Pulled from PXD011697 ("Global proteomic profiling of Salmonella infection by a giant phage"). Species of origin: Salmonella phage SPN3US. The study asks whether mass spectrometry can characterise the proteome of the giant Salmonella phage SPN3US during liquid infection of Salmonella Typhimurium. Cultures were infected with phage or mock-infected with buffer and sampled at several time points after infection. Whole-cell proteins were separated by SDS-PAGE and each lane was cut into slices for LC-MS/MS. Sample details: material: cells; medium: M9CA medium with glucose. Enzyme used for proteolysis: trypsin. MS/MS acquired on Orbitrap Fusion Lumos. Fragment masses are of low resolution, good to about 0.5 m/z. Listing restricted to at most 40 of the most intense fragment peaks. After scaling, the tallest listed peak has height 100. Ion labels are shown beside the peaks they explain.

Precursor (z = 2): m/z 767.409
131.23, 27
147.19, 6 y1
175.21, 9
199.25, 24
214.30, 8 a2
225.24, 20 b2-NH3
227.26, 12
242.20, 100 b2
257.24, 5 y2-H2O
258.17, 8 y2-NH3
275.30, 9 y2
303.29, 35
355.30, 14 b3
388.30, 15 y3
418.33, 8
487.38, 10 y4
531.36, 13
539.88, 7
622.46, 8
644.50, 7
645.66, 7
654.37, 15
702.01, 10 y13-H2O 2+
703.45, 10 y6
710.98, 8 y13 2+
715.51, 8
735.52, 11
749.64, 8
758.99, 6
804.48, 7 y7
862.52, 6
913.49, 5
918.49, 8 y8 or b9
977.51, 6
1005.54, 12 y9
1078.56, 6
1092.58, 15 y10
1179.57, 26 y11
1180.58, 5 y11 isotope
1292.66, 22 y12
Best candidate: LQLSSSNTSEVIQK
Confidence: 99%
Matched intensity: 58% | Observed mass: 1532.803 Da